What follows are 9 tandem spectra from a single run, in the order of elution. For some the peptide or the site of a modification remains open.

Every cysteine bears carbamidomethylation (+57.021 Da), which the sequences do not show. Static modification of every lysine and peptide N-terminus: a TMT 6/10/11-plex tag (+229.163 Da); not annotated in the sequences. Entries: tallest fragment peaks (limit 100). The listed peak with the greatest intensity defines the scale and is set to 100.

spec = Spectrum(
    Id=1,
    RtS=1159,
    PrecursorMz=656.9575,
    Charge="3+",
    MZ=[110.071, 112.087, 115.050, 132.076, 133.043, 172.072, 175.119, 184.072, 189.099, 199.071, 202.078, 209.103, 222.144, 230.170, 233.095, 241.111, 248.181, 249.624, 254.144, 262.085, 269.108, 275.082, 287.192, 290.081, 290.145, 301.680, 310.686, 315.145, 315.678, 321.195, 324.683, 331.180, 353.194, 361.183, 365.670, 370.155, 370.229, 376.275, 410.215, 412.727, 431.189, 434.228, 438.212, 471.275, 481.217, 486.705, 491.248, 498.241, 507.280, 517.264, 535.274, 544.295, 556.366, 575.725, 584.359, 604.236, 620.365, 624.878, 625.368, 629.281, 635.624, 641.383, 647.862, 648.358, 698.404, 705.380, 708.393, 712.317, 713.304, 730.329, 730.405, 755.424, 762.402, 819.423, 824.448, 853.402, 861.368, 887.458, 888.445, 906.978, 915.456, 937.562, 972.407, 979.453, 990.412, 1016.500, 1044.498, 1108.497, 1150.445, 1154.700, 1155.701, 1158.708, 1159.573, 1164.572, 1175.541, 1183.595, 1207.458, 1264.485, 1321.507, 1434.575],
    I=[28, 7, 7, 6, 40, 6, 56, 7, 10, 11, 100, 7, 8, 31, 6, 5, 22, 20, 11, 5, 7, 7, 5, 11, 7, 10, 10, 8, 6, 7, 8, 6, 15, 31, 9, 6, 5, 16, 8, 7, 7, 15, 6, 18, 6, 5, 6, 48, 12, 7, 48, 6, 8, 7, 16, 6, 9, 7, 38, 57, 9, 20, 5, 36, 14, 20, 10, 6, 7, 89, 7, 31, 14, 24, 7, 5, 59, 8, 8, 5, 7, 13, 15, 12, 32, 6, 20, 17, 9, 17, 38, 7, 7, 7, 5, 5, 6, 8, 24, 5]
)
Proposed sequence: GM[Oxidation]TLGGGCEMTMHADR
Est. probability: 99%
Also possible: nothing close
Termini: one end was not made by the enzyme
Assigned peaks: 110.07 -> imm. H; 112.09 -> imm. R-NH3; 115.05 -> internal GG; 133.04 -> imm. C(cam); 172.07 -> internal GGG; 175.12 -> y1+; 209.10 -> internal HA; 230.17 -> intact tag; 233.10 -> internal MT; 241.11 -> y4-NH3++; 249.62 -> y4++; 262.09 -> internal CE-CO; 269.11 -> internal MH; 275.08 -> internal GGC; 287.19 -> b1+; 290.08 -> internal CE; 290.15 -> y2+; 315.15 -> y5++; 361.18 -> y3+; 365.67 -> y6++; 370.16 -> internal TMH; 370.23 -> b2-CH4SO+; 431.19 -> y7++; 434.23 -> b2+; 471.28 -> b3-CH4SO+; 481.22 -> y4-NH3+; 486.71 -> y8-H2O++; 498.24 -> y4+; 507.28 -> a3+; 517.26 -> b3-H2O+; 535.27 -> b3+; 575.73 -> y9++; 584.36 -> b4-CH4SO+; 604.24 -> y10++; 620.37 -> a4+; 629.28 -> y5+; 635.62 -> prec-CH4SO+++; 641.38 -> b5-CH4SO+; 648.36 -> b4+; 698.40 -> b6-CH4SO+; 705.38 -> b5+; 712.32 -> y6-H2O+; 713.30 -> y6-NH3+; 730.33 -> y6+; 755.42 -> b7-CH4SO+; 762.40 -> b6+; 819.42 -> b7+; 861.37 -> y7+; 915.46 -> b8-CH4SO+; 972.41 -> y8-H2O+; 979.45 -> b8+; 990.41 -> y8+; 1044.50 -> b9-CH4SO+; 1108.50 -> b9+; 1150.45 -> y9+; 1175.54 -> b10-CH4SO+; 1207.46 -> y10+; 1264.49 -> y11+; 1321.51 -> y12+

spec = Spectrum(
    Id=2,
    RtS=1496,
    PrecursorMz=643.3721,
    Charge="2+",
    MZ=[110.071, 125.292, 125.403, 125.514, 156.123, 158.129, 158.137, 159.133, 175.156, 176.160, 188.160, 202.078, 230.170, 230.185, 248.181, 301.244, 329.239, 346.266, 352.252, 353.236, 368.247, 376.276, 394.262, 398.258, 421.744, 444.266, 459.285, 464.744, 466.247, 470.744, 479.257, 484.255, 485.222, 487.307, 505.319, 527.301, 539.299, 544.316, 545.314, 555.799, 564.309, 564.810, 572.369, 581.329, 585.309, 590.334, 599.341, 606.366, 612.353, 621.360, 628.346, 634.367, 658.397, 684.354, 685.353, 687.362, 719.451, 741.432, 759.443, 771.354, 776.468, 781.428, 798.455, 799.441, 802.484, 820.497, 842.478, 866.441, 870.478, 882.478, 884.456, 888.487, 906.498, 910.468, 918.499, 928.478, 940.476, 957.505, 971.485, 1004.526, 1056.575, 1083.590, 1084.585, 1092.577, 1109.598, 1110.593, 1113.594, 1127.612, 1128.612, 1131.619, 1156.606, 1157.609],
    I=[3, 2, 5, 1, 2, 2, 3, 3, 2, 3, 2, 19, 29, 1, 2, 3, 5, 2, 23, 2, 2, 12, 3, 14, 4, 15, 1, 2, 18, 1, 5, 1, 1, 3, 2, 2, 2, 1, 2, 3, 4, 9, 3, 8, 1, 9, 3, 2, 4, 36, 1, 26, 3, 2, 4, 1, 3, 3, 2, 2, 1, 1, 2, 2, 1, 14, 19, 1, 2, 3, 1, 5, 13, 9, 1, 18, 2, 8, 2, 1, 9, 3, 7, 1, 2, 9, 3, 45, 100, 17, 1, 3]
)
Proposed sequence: VDTLTEK + a sodium ion in place of a proton (+21.982 Da) (site open)
Est. probability: 90%
Also possible: nothing close
Assigned peaks: 230.17 -> intact tag; 301.24 -> a1+; 329.24 -> b1+; 376.28 -> y1+; 421.74 -> y5++; 444.27 -> b2+; 470.74 -> y6-NH3++; 479.26 -> y6++; 527.30 -> y2+; 545.31 -> b3+; 628.35 -> y3+; 634.37 -> prec-H2O++; 658.40 -> b4+; 741.43 -> y4+; 759.44 -> b5+; 842.48 -> y5+; 882.48 -> a6+; 910.47 -> b6+; 940.48 -> y6-NH3+; 957.51 -> y6+

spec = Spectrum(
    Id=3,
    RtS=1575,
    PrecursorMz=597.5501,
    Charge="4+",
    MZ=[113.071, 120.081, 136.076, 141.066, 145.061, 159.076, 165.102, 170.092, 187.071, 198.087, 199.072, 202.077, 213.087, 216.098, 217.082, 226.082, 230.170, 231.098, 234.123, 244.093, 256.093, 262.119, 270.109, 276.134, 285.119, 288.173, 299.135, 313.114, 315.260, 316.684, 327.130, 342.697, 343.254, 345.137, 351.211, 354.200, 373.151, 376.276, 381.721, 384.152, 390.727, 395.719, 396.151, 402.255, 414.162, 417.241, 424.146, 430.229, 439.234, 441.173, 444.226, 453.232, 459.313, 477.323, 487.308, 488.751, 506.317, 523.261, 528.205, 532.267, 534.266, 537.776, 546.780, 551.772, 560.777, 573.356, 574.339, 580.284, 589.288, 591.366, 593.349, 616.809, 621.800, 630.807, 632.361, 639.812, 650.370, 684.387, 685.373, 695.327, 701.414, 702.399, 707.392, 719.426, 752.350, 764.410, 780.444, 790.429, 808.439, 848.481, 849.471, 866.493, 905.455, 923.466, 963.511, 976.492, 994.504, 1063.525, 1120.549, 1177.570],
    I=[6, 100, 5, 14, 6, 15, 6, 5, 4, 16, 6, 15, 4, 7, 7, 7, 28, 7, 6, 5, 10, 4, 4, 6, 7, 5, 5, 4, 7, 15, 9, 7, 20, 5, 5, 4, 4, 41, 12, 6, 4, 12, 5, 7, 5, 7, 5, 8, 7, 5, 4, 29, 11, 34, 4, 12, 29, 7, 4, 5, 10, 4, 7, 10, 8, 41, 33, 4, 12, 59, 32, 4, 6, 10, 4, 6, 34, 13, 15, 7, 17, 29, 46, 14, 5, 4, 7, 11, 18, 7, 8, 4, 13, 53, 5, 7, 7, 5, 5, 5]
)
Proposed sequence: unassigned

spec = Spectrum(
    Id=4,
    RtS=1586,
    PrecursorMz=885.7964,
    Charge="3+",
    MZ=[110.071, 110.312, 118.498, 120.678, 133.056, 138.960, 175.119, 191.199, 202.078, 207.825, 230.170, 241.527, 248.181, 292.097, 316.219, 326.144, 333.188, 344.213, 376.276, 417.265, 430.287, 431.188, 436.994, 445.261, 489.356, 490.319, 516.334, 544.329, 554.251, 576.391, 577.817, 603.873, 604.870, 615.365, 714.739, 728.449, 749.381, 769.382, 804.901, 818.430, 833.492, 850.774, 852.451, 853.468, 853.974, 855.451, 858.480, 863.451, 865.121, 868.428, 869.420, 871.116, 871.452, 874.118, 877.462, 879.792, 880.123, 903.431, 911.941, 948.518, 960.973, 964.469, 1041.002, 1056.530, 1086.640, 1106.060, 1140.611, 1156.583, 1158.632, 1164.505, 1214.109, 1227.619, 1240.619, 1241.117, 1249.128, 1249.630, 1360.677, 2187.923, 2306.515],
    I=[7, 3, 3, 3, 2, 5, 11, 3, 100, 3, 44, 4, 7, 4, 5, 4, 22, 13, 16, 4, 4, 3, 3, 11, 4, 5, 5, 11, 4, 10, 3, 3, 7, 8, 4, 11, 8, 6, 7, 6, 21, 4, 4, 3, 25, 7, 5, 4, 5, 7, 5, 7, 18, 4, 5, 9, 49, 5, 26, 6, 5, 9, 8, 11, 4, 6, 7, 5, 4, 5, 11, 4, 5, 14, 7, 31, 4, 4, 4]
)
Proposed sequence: no confident match

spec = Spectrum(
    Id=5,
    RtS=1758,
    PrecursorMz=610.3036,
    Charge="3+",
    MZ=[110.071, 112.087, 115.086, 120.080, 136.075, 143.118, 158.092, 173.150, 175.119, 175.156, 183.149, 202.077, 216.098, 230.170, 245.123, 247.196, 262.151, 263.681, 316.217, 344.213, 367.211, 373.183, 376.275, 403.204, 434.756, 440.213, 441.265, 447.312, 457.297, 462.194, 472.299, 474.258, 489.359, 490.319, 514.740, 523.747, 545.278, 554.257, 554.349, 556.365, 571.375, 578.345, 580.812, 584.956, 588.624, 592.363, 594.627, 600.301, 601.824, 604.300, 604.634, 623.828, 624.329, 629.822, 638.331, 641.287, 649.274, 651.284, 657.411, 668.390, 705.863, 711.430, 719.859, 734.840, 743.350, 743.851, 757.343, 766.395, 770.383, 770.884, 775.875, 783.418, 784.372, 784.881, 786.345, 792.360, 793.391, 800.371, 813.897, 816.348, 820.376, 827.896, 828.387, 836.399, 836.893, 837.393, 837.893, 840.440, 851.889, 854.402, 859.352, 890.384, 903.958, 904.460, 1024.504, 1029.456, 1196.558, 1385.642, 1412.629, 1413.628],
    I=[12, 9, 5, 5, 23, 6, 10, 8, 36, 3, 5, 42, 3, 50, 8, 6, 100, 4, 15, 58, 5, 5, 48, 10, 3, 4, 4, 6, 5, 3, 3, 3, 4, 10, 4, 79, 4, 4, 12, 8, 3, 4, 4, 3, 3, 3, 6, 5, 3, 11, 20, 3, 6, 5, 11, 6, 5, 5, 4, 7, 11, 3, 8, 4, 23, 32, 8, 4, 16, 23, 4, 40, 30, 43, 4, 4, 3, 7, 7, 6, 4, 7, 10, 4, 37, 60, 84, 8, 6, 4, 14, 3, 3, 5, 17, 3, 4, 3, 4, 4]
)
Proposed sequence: no reliable match

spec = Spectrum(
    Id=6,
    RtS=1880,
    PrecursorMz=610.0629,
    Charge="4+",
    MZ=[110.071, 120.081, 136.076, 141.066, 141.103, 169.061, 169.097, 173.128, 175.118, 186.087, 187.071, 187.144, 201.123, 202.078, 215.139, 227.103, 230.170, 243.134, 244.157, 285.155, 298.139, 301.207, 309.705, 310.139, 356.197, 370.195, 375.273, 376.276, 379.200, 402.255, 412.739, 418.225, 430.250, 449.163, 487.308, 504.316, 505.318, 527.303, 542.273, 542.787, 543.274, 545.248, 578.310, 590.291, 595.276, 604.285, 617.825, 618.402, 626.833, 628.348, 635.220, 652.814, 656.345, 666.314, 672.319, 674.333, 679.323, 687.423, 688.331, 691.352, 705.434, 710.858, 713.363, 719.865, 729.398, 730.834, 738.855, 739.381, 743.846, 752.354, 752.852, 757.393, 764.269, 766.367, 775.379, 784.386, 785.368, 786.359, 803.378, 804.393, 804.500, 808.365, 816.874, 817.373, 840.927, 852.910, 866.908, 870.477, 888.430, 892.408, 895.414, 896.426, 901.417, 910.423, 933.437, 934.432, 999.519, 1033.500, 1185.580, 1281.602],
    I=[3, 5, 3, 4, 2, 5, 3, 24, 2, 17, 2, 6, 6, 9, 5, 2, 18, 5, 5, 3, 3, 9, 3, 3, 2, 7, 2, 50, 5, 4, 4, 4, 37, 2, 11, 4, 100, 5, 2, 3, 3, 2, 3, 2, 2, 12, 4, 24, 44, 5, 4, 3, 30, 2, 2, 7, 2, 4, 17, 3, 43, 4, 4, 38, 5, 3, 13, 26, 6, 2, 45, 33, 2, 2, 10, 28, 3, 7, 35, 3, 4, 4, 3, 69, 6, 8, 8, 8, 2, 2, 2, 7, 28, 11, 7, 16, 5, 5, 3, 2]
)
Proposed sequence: no peptide assigned

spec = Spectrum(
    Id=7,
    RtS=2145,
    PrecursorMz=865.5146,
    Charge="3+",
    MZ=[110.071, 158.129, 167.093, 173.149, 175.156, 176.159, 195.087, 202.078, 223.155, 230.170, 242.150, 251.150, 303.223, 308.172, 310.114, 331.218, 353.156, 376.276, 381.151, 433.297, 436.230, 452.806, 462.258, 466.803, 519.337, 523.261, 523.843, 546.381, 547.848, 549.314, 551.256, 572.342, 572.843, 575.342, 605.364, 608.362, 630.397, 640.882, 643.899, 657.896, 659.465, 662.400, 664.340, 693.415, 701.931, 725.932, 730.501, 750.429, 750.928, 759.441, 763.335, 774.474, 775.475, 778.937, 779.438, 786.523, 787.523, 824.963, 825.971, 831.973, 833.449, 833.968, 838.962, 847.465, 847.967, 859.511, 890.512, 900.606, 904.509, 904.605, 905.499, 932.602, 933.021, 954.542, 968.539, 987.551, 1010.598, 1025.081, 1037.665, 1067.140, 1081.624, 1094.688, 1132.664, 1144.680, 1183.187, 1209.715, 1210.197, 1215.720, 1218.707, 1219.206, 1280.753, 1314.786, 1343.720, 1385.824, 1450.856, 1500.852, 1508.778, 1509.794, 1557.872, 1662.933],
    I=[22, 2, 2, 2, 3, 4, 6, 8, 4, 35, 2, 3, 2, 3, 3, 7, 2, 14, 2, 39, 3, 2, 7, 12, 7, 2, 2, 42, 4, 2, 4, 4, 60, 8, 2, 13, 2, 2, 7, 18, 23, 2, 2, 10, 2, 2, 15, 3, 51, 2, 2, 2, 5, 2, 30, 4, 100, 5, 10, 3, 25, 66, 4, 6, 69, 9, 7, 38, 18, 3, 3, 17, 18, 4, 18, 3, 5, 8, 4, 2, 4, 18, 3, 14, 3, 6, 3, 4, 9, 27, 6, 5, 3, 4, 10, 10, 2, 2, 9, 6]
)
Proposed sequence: TMIKPDAVADGHIGAILGK
Est. probability: 99%
Also possible: nothing close
Termini: one end was not made by the enzyme
Assigned peaks: 110.07 -> imm. H; 167.09 -> internal GH-CO; 195.09 -> internal GH; 223.16 -> internal HI-CO; 230.17 -> intact tag; 242.15 -> internal AVA; 251.15 -> internal HI; 303.22 -> a1+; 308.17 -> internal GHI; 310.11 -> internal DGH; 331.22 -> b1+; 376.28 -> y1+; 381.15 -> internal ADGH; 433.30 -> y2+; 462.26 -> b2+; 466.80 -> b4++; 519.34 -> y8++; 546.38 -> y3+; 547.85 -> y9++; 572.84 -> b6++; 575.34 -> b3+; 605.36 -> y10++; 608.36 -> b7++; 640.88 -> y11++; 657.90 -> b8++; 659.47 -> y4+; 693.42 -> b9++; 725.93 -> y13++; 730.50 -> y5+; 750.93 -> b10++; 779.44 -> b11++; 787.52 -> y6+; 831.97 -> y15++; 838.96 -> b12-H2O++; 847.97 -> b12++; 859.51 -> prec-H2O+++; 900.61 -> y7+; 904.51 -> b13++; 904.61 -> a4+; 932.60 -> b4+; 933.02 -> b14++; 968.54 -> b15++; 1010.60 -> y16++; 1025.08 -> b16++; 1037.67 -> y8+; 1067.14 -> y17++; 1081.62 -> b17++; 1094.69 -> y9+; 1132.66 -> y18++; 1144.68 -> b6+; 1209.72 -> y10+; 1215.72 -> b7+; 1280.75 -> y11+; 1314.79 -> b8+; 1385.82 -> b9+; 1450.86 -> y13+; 1500.85 -> b10+; 1557.87 -> b11+; 1662.93 -> y15+

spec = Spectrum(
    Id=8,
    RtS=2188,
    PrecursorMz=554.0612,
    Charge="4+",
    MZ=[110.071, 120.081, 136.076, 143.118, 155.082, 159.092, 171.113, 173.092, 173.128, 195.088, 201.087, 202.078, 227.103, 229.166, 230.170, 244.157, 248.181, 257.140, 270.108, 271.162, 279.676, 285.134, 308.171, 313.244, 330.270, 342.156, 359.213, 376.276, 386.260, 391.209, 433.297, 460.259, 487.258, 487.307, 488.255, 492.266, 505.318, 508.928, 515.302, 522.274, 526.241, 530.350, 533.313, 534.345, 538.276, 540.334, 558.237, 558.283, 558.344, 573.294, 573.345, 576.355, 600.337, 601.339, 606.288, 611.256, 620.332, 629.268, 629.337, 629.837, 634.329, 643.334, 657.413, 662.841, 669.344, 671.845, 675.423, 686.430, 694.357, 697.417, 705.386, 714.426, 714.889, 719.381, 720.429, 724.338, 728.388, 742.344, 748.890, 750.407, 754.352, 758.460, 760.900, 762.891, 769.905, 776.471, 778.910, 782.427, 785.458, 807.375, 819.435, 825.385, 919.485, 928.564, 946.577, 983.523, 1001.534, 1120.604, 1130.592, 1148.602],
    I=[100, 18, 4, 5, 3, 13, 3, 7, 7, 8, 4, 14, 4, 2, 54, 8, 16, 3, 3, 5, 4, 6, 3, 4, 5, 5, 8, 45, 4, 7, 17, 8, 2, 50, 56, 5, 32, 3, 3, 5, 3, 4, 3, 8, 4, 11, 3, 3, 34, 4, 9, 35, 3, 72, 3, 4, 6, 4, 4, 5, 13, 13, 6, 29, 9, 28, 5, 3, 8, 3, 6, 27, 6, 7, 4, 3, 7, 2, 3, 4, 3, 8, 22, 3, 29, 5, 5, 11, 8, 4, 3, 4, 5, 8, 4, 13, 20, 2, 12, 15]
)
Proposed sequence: no reliable match

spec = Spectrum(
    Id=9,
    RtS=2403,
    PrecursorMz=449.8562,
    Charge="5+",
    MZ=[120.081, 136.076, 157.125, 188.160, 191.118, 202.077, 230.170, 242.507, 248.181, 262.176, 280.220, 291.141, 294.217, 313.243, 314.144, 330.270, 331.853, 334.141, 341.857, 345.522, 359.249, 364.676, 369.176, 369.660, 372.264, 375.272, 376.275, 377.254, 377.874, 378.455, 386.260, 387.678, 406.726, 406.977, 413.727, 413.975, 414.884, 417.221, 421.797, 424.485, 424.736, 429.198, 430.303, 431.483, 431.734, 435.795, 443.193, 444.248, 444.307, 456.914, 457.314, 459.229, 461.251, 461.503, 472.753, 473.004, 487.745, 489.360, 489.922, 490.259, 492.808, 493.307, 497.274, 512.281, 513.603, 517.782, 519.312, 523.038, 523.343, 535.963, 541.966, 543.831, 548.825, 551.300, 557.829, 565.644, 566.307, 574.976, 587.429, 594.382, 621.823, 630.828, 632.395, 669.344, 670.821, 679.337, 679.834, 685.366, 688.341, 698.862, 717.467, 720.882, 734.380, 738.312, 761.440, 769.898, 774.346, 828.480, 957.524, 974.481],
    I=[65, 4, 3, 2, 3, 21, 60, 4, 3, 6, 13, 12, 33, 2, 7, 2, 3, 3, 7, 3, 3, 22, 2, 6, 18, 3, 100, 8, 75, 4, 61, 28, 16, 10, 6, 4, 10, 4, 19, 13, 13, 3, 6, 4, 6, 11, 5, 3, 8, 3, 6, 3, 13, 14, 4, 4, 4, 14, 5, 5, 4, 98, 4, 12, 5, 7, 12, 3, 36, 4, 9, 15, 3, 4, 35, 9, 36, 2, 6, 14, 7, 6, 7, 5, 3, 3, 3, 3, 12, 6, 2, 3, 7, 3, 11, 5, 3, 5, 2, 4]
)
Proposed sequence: unassigned

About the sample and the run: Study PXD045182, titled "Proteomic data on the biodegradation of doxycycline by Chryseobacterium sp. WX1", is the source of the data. organism=Chryseobacterium sp. P567. Enzymatic digestion was performed using trypsin. The spectra come from Orbitrap Exploris 480, and fragmentation was by HCD.